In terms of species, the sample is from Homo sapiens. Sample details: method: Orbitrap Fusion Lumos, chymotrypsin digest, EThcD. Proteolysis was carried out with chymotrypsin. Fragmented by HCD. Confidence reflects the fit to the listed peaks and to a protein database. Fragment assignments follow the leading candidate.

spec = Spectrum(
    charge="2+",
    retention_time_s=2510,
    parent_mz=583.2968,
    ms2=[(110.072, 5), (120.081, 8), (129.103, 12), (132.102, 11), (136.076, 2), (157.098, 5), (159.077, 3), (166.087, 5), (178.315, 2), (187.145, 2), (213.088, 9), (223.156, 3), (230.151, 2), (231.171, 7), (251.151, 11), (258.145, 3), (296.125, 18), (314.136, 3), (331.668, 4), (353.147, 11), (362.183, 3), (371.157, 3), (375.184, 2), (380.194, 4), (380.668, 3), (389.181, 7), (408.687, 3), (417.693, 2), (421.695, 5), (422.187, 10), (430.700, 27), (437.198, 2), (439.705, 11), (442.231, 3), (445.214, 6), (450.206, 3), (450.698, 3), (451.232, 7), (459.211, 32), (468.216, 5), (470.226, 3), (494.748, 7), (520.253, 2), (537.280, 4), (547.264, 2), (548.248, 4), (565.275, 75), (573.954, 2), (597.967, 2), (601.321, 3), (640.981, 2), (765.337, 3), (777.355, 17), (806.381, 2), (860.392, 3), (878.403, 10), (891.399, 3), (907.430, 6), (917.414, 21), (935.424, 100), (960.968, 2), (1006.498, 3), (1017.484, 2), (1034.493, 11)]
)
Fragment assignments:
- 132.10: y_1+ +L
- 231.17: y_2+ +V
- 601.32: y_6+
- 251.15: b_2+ +HL
- 380.19: b_3+ +E
- 451.23: b_4+ +A
- 565.28: b_5+ +N
- 331.67: b_6++ +P
- 777.36: b_7+ +D
- 389.18: b_7++
- 878.40: b_8+ +T
- 439.71: b_8++
- 935.42: b_9+ +G
- 468.22: b_9++
- 1034.49: b_10+ +V
- 362.18: b_3-H2O+
- 547.26: b_5-H2O+
- 548.25: b_5-NH3+
- 380.67: b_7-NH3++
- 860.39: b_8-H2O+
- 430.70: b_8-H2O++
- 917.41: b_9-H2O+
- 459.21: b_9-H2O++
- 223.16: a_2+
- 537.28: a_5+
- 907.43: a_9+
- 1006.50: a_10+
- 129.10: int. GV-CO
- 157.10: int. GV
- 159.08: int. TG
- 213.09: int. PD
- 258.15: int. TGV
- 296.13: int. PDT-H2O
- 314.14: int. PDT
- 371.16: int. PDTG
- 470.23: int. PDTGV
- 110.07: imm H
Potential peptides:
1. HLEANPDTGVL: 0.99
PTMs: none | Monoisotopic mass: 1164.5775 Da | Precursor mass error: +1.3 ppm | Share of listed intensity explained: 82% | Backbone bonds with an ion: 9 of 10 | Source protein: Fibronectin (FN1, P02751) | Residues: 1181-1191 | Protein's organism: Homo sapiens | Measured neutral mass: 1164.579 Da | Order not shown by the fragments: H1-L2